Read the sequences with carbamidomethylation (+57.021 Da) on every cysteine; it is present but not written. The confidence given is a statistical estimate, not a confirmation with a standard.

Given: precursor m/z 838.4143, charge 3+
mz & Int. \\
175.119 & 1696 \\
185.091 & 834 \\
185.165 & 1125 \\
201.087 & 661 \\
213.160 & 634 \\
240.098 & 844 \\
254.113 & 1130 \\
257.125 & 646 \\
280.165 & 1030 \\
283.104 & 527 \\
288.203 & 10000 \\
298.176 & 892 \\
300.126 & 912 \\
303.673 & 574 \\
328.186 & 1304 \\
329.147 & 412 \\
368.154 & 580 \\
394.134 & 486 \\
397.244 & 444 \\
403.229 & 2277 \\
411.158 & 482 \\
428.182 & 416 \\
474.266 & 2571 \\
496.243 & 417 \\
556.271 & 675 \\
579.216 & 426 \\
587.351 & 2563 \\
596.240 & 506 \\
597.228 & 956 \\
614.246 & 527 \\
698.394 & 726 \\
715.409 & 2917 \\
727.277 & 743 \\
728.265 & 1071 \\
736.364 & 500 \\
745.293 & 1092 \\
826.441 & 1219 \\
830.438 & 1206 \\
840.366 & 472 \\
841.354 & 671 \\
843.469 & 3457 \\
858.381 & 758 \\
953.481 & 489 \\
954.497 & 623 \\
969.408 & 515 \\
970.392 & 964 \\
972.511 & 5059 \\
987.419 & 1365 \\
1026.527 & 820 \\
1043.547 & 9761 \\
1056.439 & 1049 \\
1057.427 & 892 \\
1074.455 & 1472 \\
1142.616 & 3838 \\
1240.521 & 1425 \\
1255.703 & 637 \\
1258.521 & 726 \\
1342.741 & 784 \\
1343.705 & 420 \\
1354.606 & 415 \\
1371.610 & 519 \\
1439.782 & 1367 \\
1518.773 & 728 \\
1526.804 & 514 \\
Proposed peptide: NGQGADAMLESPSLVAEQQLADLR
Confidence: very high, 99%
Competing matches: none
Modifications: none
Calculated mass: 2512.2228 Da
Precursor mass error: -0.7 ppm
Matched intensity: 86%
Source protein: Aspartate--tRNA(Asp/Asn) ligase (aspS, A0AAX1K2V3)
Residues: 555-578
Order not fixed by the main ion series: N1-Q3, G4-A7
Identified fragments: 288.203 = y2 | 1043.547 = y9 | 972.511 = y8 | 1142.616 = y10 | 843.469 = y7 | 715.409 = y6 | 474.266 = y4 | 587.351 = y5 | 403.229 = y3 | 175.119 = y1 | 1074.455 = b11 | 1240.521 = b13-H2O | 1439.782 = y13 | 987.419 = b10 | 826.441 = y7-NH3 | 185.165 = int. LV-CO | 745.293 = b8 | 728.265 = b8-NH3 | 1056.439 = b11-H2O | 280.165 = int. PSL-H2O | 970.392 = b10-NH3 | 597.228 = b7-NH3 | 300.126 = b3 | 1057.427 = b11-NH3 | 298.176 = int. PSL | 185.091 = int. SP | 1026.527 = y9-NH3 | 1342.741 = y12 | 858.381 = b9 | 727.277 = b8-H2O | 841.354 = b9-NH3 | 201.087 = int. AE | 257.125 = int. QQ | 1255.703 = y11 | 213.160 = int. LV | 954.497 = y8-H2O | 614.246 = b7 | 283.104 = b3-NH3 | 1371.610 = b14 | 969.408 = b10-H2O | 1526.804 = y14 | 596.240 = b7-H2O | 411.158 = b5-NH3 | 840.366 = b9-H2O | 397.244 = int. PSLV | 329.147 = int. AEQ

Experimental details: Derived from Streptococcus mutans serotype C. Sample conditions: material: cytoplasmic membrane; medium: Terleckyj defined medium; genotype: wild type. Digest: trypsin. The mass spectrometer used for acquisition was Q Exactive HF.